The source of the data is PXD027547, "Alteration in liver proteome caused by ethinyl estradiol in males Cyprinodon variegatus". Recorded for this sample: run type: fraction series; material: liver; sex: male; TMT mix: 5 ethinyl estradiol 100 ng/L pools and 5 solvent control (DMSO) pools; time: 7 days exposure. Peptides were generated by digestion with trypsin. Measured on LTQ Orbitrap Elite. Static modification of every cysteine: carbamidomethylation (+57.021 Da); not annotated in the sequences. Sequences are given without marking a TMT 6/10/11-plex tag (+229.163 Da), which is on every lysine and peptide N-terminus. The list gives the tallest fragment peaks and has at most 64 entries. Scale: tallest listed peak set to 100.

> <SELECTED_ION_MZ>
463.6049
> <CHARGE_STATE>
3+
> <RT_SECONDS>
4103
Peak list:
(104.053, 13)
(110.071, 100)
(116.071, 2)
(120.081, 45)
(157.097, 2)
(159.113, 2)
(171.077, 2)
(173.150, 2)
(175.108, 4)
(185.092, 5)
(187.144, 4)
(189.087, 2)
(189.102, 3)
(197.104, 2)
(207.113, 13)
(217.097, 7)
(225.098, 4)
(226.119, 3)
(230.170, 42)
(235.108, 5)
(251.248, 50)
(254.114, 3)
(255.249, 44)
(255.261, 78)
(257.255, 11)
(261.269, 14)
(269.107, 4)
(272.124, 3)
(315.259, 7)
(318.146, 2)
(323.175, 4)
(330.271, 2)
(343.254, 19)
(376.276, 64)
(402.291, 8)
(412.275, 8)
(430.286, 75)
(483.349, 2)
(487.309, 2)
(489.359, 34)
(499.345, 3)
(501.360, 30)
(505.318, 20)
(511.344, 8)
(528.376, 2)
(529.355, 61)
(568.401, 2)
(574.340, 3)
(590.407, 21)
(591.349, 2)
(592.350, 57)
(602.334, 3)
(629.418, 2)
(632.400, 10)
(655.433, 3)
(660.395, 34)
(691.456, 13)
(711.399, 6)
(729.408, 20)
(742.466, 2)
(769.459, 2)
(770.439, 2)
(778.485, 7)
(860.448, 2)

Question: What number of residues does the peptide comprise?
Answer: The peptide has 8 residues.

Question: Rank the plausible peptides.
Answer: {"LSVMHSEK": 0.99}

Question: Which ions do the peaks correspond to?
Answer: {"104.053": "M immonium", "110.071": "H immonium", "197.104": "int(HS-CO)", "225.098": "int(HS)", "230.170": "cleaved tag", "269.107": "int(MH)", "315.259": "a(1)+", "318.146": "int(SVM)", "343.254": "b(1)+", "376.276": "y(1)+", "402.291": "a(2)+", "412.275": "b(2)-H2O+", "430.286": "b(2)+", "487.309": "y(2)-H2O+", "501.360": "a(3)+", "505.318": "y(2)+", "511.344": "b(3)-H2O+", "529.355": "b(3)+", "574.340": "y(3)-H2O+", "592.350": "y(3)+", "632.400": "a(4)+", "660.395": "b(4)+", "711.399": "y(4)-H2O+", "729.408": "y(4)+", "860.448": "y(5)+"}

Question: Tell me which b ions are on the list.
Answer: b1, b2, b3 and b4.